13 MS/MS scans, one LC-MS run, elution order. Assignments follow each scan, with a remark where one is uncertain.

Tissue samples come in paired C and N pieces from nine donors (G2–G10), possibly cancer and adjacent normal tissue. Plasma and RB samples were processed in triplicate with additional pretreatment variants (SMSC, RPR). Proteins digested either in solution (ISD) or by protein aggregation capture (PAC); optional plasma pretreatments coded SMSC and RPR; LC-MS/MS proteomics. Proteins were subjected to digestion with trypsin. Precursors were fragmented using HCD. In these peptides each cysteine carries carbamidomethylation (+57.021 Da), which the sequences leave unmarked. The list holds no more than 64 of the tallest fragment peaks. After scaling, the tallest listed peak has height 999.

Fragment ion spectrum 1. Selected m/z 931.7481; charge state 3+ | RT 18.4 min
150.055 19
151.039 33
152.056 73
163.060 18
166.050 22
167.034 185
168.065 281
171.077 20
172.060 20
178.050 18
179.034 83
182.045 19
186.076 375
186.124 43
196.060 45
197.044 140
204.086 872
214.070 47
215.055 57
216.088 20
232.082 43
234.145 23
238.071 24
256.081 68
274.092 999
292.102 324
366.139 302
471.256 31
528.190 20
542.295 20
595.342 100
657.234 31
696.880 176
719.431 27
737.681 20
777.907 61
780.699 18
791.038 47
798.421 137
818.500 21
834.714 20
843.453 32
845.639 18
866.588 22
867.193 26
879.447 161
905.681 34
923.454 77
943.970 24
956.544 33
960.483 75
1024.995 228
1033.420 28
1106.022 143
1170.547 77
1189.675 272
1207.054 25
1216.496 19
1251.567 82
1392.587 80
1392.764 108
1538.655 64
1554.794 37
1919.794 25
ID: GEGKVATTVISK with O-linked sugar of composition HexNAc2Hex2NeuAc3 (+1603.551 Da) (unlocalised)
Estimated probability: 0.90
Explained peaks: 234.145 is y2, 719.431 is y7, 818.500 is y8, 471.256 is b5, 542.295 is b6, 843.453 is b9, 956.544 is b10, 168.065 is HexNAc-2H2O, 186.076 is HexNAc-H2O, 204.086 is HexNAc, 274.092 is NeuAc-H2O, 292.102 is NeuAc, 366.139 is HexHexNAc, 528.190 is Hex2HexNAc, 595.342 is Y0^2, 657.234 is HexHexNAcNeuAc, 696.880 is Y1^2, 1189.675 is Y0, 1392.764 is Y1, 186.124 is internal GK

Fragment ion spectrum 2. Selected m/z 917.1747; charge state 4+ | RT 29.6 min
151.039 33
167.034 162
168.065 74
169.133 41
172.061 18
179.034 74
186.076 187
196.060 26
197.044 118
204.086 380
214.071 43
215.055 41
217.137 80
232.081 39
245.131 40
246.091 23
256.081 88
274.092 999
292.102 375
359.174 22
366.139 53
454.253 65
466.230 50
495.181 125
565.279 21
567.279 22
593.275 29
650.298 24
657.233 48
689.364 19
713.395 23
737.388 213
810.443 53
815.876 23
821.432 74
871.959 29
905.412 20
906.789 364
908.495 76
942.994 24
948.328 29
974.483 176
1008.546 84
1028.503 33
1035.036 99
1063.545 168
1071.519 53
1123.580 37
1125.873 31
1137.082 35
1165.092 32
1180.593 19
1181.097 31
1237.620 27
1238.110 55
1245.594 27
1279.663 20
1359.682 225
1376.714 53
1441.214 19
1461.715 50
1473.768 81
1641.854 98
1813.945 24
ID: IMNSFGPSAATPAPPGVDTPPPSRPEK with O-linked sugar of composition HexNAc1Hex1NeuAc2 (+947.323 Da) (unlocalised)
Estimated probability: 0.90
Explained peaks: 713.395 is y6, 810.443 is y7, 454.253 is y8^2, 1008.546 is y9, 1123.580 is y10, 1279.663 is y12, 1376.714 is y13, 1473.768 is y14, 737.388 is y14^2, 1641.854 is y16, 821.432 is y16^2, 871.959 is y17^2, 1813.945 is y18, 942.994 is y19^2, 1035.036 is y21^2, 1063.545 is y22^2, 1137.082 is y23^2, 1180.593 is y24^2, 1237.620 is y25^2, 245.131 is b2, 359.174 is b3, 593.275 is b5, 650.298 is b6, 905.412 is b9, 1245.594 is b13, 1359.682 is y13-NH3, 217.137 is a2, 565.279 is a5, 168.065 is HexNAc-2H2O, 186.076 is HexNAc-H2O, 204.086 is HexNAc, 274.092 is NeuAc-H2O, 292.102 is NeuAc, 366.139 is HexHexNAc, 657.233 is HexHexNAcNeuAc, 906.789 is Y0^3, 974.483 is Y1^3, 246.091 is internal MN, 466.230 is internal PPGVD, 567.279 is internal PPGVDT, 1181.097 is y24^2 13C

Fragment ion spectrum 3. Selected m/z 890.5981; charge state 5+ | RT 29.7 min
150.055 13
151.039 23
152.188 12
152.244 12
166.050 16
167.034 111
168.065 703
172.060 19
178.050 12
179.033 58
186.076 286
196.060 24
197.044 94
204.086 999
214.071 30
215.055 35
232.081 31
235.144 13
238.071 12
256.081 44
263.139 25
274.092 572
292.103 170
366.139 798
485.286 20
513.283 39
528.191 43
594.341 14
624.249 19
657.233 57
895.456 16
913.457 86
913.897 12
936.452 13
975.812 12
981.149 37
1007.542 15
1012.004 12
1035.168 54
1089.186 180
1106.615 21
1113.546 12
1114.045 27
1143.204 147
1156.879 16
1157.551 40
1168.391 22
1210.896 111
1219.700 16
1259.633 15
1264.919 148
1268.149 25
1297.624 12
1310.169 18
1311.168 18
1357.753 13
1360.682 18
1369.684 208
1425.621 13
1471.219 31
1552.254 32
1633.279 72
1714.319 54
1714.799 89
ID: VYIHPFHLVIHN[Glycan:HexNAc4Hex5NeuAc1]ESTCEQLAK
Estimated probability: 0.90
Order not shown by the fragments: V1-Y2, I3-H4, P5-L8, H11-E13, S14-K21
Explained peaks: 936.452 is y8, 1012.004 is y17^2, 263.139 is b2, 513.283 is b4, 1007.542 is b8, 1106.615 is b9, 1219.700 is b10, 235.144 is a2, 485.286 is a4, 168.065 is HexNAc-2H2O, 186.076 is HexNAc-H2O, 204.086 is HexNAc, 274.092 is NeuAc-H2O, 292.103 is NeuAc, 366.139 is HexHexNAc, 528.191 is Hex2HexNAc, 657.233 is HexHexNAcNeuAc, 913.457 is Y1^3, 981.149 is Y2^3, 1035.168 is Y3^3, 1089.186 is Y4^3, 1143.204 is Y5^3, 1268.149 is Y0^2, 1369.684 is Y1^2, 1471.219 is Y2^2, 1552.254 is Y3^2, 1633.279 is Y4^2, 1714.319 is Y5^2, 594.341 is internal PFHLV

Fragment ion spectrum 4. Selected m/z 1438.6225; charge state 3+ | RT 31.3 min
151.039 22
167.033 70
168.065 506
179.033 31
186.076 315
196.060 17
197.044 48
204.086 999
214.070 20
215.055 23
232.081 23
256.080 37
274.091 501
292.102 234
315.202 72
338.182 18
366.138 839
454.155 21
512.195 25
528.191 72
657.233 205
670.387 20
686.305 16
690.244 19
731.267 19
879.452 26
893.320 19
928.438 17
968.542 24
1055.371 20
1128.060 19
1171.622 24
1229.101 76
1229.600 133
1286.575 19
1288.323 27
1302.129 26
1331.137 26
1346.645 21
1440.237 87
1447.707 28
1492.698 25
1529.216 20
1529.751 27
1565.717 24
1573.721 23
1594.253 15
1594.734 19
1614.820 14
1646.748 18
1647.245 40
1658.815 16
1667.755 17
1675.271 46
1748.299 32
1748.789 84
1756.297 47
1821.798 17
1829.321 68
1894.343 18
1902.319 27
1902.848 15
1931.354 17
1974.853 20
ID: no peptide assigned

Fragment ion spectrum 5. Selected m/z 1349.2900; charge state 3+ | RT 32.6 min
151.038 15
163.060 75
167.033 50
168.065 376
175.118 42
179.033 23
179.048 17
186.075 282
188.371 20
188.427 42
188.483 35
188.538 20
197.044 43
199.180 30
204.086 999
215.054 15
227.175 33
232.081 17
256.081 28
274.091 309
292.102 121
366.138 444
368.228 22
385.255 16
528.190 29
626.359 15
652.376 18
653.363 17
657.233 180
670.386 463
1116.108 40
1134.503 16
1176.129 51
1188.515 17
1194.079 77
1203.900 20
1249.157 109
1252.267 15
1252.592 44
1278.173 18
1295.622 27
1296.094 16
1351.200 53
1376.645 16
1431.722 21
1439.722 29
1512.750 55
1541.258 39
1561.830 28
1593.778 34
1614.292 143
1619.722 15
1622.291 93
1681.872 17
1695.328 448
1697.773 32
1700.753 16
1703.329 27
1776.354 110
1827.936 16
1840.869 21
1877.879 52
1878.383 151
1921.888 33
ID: IIVPLNNREN[Glycan:HexNAc4Hex4Fuc1NeuAc1]ISDPTSPLR
Estimated probability: 0.90
Order not shown by the fragments: V3-D13, P14-S16, P17-L18
Explained peaks: 175.118 is y1, 385.255 is y3, 670.386 is y6, 227.175 is b2, 368.228 is y3-NH3, 652.376 is y6-H2O, 653.363 is y6-NH3, 199.180 is a2, 168.065 is HexNAc-2H2O, 186.075 is HexNAc-H2O, 204.086 is HexNAc, 274.091 is NeuAc-H2O, 292.102 is NeuAc, 366.138 is HexHexNAc, 528.190 is Hex2HexNAc, 657.233 is HexHexNAcNeuAc, 1176.129 is Y1^2, 1249.157 is Y1+Fuc^2, 1439.722 is Y4^2

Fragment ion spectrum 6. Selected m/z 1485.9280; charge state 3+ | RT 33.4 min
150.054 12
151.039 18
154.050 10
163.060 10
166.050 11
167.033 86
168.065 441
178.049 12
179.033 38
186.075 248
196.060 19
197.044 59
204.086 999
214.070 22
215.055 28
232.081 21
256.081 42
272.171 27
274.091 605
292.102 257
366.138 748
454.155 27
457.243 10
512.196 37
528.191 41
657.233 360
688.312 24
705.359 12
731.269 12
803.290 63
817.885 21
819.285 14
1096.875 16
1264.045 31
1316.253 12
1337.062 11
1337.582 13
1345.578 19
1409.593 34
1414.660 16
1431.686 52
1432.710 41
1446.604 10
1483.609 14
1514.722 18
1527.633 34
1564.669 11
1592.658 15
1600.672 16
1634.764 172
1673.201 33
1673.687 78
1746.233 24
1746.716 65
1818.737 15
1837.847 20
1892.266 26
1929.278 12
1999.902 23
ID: none found

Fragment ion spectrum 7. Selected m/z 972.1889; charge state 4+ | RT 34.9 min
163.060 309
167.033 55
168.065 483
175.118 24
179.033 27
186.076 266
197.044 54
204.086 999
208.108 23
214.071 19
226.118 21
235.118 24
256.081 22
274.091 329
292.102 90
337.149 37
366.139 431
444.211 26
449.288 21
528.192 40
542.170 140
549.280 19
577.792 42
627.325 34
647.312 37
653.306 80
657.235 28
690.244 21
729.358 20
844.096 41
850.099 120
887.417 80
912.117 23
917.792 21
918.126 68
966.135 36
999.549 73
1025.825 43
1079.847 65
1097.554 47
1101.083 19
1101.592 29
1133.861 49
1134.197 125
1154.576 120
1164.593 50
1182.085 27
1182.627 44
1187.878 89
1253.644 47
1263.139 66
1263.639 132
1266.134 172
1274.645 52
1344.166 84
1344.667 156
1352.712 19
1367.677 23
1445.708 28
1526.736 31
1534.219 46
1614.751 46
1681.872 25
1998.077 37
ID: QPQPNVSELVVGPLPHPSYMR, glycosylated (about 1541 Da of glycan, composition uncertain)
Estimated probability: 0.90
Explained peaks: 175.118 is y1, 235.118 is y3^2, 653.306 is y5, 887.417 is y7, 444.211 is y7^2, 1097.554 is y9, 549.280 is y9^2, 1154.576 is y10, 577.792 is y10^2, 1253.644 is y11, 627.325 is y11^2, 1352.712 is y12, 1681.872 is y15, 226.118 is b2, 208.108 is b2-H2O, 337.149 is b3-NH3, 647.312 is b6-NH3, 168.065 is HexNAc-2H2O, 186.076 is HexNAc-H2O, 204.086 is HexNAc, 366.139 is HexHexNAc, 528.192 is Hex2HexNAc, 850.099 is Y1^3, 917.792 is Y2^3, 1025.825 is Y4^3, 1079.847 is Y5^3, 1274.645 is Y1^2, 918.126 is Y2^3 13C

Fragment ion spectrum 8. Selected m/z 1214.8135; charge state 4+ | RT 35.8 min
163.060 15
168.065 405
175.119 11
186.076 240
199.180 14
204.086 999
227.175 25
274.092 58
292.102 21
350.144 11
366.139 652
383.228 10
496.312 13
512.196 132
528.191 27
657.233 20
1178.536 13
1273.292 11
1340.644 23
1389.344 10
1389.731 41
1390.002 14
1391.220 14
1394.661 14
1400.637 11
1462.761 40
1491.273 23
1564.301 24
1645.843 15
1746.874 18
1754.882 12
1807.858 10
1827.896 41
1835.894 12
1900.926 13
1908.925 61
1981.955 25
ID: no reliable match

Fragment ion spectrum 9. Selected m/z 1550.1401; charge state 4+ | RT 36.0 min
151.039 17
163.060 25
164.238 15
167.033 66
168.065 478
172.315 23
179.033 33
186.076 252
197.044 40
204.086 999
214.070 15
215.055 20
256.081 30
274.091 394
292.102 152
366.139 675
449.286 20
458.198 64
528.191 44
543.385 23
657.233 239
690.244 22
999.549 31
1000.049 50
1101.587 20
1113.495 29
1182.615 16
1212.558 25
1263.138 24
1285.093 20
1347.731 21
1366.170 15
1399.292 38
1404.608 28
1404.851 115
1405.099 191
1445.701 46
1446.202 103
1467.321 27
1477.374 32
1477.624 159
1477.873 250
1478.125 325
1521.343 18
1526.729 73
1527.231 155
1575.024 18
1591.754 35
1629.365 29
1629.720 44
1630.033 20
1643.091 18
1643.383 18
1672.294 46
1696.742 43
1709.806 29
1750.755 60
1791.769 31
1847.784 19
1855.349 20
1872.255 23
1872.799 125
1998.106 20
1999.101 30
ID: unidentified

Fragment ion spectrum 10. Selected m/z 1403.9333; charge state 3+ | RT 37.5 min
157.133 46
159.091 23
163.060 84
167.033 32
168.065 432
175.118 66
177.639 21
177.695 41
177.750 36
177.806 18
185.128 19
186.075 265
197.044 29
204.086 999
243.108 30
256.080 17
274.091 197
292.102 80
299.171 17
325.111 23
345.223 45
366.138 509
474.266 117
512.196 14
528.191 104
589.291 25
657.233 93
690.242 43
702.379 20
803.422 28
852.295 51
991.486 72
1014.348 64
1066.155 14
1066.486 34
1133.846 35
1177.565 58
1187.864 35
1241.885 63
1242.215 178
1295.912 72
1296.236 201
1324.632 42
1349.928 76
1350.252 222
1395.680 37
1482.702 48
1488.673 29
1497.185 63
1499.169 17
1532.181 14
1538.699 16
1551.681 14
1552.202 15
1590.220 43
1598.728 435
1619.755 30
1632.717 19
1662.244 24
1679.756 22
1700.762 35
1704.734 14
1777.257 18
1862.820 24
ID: AINQGNYGWQAGNHSAFWGMTLDEGIR carrying about 1216 Da of N-glycan of unsettled composition
Estimated probability: 0.90
Explained peaks: 175.118 is y1, 345.223 is y3, 474.266 is y4, 589.291 is y5, 702.379 is y6, 803.422 is y7, 991.486 is y9, 1177.565 is y10, 1324.632 is y11, 1395.680 is y12, 1482.702 is y13, 1619.755 is y14, 185.128 is b2, 299.171 is b3, 157.133 is a2, 168.065 is HexNAc-2H2O, 186.075 is HexNAc-H2O, 204.086 is HexNAc, 366.138 is HexHexNAc, 528.191 is Hex2HexNAc, 1066.155 is Y1^3, 1133.846 is Y2^3, 1187.864 is Y3^3, 1241.885 is Y4^3, 1497.185 is Y0^2, 243.108 is internal NQ, 159.091 is imm. W, 1066.486 is Y1^3 13C, 1242.215 is Y4^3 13C

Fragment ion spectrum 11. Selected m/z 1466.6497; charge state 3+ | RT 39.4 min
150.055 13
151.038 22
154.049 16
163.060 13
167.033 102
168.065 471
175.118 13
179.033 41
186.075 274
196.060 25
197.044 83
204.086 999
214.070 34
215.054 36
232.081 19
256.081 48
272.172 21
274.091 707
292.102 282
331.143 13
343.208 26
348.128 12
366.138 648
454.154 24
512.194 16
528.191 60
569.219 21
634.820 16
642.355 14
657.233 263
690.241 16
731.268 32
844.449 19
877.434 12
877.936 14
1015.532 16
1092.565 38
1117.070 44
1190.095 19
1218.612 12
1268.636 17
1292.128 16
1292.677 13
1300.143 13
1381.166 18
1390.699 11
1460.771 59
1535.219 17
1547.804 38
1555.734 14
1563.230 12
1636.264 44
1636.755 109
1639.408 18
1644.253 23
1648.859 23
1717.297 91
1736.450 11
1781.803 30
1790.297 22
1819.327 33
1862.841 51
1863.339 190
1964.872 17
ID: GPNLTSPASITFTTGLEAPR with an N-glycan of about 2368 Da, composition not settled
Estimated probability: 0.90
Explained peaks: 175.118 is y1, 272.172 is y2, 343.208 is y3, 642.355 is y6, 844.449 is y8, 1092.565 is y10, 1292.677 is y12, 1460.771 is y14, 1547.804 is y15, 1648.859 is y16, 168.065 is HexNAc-2H2O, 186.075 is HexNAc-H2O, 204.086 is HexNAc, 274.091 is NeuAc-H2O, 292.102 is NeuAc, 366.138 is HexHexNAc, 512.194 is HexHexNAcFuc, 528.191 is Hex2HexNAc, 657.233 is HexHexNAcNeuAc, 1015.532 is Y0^2, 1117.070 is Y1^2, 1190.095 is Y1+Fuc^2, 1218.612 is Y2^2

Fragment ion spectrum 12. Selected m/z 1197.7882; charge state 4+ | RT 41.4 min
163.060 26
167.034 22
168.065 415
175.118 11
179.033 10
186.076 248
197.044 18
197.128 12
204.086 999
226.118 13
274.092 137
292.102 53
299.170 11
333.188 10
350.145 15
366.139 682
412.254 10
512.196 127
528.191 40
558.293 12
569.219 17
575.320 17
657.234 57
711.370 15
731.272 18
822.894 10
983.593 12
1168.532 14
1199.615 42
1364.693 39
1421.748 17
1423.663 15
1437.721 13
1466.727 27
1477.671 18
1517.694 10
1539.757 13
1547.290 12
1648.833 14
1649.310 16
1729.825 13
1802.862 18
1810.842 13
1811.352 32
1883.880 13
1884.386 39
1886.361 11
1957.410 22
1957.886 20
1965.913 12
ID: QIGLYPVLVIDSSGYVNPN[Glycan:HexNAc5Hex5Fuc1NeuAc1]YTGR
Estimated probability: 0.90
Order not shown by the fragments: Q1-G3, P6-V9, I10-Y20, T21-G22
Explained peaks: 175.118 is y1, 333.188 is y3, 299.170 is b3, 412.254 is b4, 575.320 is b5, 983.593 is b9, 558.293 is b5-NH3, 168.065 is HexNAc-2H2O, 186.076 is HexNAc-H2O, 204.086 is HexNAc, 274.092 is NeuAc-H2O, 292.102 is NeuAc, 366.139 is HexHexNAc, 512.196 is HexHexNAcFuc, 528.191 is Hex2HexNAc, 657.234 is HexHexNAcNeuAc, 1364.693 is Y1^2, 1437.721 is Y1+Fuc^2, 197.128 is internal PV

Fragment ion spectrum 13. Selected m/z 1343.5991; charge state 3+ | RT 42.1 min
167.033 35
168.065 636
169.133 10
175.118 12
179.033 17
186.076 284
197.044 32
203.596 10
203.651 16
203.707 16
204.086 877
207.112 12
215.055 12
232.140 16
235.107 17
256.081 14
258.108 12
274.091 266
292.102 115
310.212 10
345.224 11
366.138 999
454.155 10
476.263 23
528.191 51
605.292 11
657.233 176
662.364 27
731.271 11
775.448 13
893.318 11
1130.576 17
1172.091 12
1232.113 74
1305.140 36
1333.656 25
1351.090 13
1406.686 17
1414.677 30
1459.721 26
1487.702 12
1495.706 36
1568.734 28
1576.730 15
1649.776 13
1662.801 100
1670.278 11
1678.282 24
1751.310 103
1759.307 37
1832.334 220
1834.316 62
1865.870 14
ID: AYIQEFQEFSKNISVMLGR with an N-glycan of about 1769 Da, composition not settled
Estimated probability: 0.90
Explained peaks: 175.118 is y1, 232.140 is y2, 345.224 is y3, 476.263 is y4, 662.364 is y6, 775.448 is y7, 235.107 is b2, 605.292 is b5, 207.112 is a2, 168.065 is HexNAc-2H2O, 186.076 is HexNAc-H2O, 204.086 is HexNAc, 366.138 is HexHexNAc, 528.191 is Hex2HexNAc, 1130.576 is Y0^2, 1232.113 is Y1^2, 1305.140 is Y1+Fuc^2, 1333.656 is Y2^2, 1406.686 is Y2+Fuc^2, 1414.677 is Y3^2, 1495.706 is Y4^2, 1576.730 is Y5^2, 258.108 is internal QE